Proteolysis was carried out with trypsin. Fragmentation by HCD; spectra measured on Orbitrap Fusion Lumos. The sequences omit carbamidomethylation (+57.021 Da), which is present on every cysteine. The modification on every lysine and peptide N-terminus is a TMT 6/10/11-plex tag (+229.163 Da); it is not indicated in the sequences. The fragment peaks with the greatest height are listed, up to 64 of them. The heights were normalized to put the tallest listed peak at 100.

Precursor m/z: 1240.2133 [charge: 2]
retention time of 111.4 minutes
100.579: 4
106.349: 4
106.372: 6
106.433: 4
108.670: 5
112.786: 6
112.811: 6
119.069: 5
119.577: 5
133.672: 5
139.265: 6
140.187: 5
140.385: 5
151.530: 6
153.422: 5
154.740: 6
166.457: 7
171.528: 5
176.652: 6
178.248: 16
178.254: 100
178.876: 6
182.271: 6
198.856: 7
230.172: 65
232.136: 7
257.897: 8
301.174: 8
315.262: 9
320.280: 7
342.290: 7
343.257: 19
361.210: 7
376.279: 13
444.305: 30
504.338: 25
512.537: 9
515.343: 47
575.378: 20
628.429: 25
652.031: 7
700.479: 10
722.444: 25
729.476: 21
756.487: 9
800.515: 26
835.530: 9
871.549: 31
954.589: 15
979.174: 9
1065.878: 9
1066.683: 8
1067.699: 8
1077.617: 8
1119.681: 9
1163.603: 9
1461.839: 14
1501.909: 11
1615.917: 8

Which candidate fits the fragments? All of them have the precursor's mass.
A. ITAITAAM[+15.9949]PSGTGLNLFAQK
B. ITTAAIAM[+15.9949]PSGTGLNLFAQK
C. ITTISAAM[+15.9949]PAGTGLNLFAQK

Best fit: A
Ion types: b and y; matched: 14 for A, 11 for B and 8 for C.

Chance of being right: 99%
Fragment ions: 230.172: intact tag | 315.262: a1 | 343.257: b1 | 376.279: y1 | 444.305: b2 | 504.338: y2 | 515.343: b3 | 575.378: y3 | 628.429: b4 | 722.444: y4 | 729.476: b5 | 800.515: b6 | 835.530: y5 | 871.549: b7 | 954.589: b8-CH4SO | 1119.681: y8 | 1461.839: y12 | 1615.917: y14-CH4SO